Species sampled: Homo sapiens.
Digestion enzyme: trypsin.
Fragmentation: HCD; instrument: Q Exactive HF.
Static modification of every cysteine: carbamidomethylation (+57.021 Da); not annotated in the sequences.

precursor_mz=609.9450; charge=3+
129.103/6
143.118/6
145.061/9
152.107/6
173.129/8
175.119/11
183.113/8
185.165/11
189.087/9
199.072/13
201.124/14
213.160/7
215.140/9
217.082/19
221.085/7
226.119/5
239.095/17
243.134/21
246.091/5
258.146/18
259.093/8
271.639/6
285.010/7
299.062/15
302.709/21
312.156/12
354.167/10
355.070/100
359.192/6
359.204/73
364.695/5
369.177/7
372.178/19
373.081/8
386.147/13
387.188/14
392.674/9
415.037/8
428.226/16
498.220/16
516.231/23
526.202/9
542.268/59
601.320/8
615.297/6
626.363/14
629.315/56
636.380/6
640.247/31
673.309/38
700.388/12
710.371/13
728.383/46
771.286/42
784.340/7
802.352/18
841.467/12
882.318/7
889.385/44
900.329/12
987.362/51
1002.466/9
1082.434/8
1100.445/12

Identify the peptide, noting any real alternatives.
SGLEELVLSEMNS(+79.97)PSR
P(correct): 99%
Lower-ranked matches: none close

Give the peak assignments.
145.061	b2
173.129	int. LS-CO
175.119	y1
183.113	int. LS-H2O
185.165	int. LV-CO
189.087	int. SE-CO
199.072	int. SE-H2O
201.124	int. LS
213.160	int. LV
215.140	int. LE-CO
217.082	int. SE
243.134	int. LE
246.091	int. MN
258.146	b3
259.093	int. EE
271.639	y5-H3PO4^2
354.167	int. LEE-H2O
359.192	a4
359.204	y3
369.177	b4-H2O
372.178	int. LEE
386.147	y6^2
387.188	b4
428.226	y4-H3PO4
498.220	b5-H2O
516.231	b5
526.202	y4
542.268	y5-H3PO4
601.320	a6
629.315	b6
640.247	y5
673.309	y6-H3PO4
700.388	a7
710.371	b7-H2O
728.383	b7
771.286	y6
802.352	y7-H3PO4
841.467	b8
882.318	y7-H2O
889.385	y8-H3PO4
900.329	y7
987.362	y8
1002.466	y9-H3PO4
1082.434	y9-H2O
1100.445	y9

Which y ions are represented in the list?
y1, y3, y4, y5, y6, y7, y8 and y9.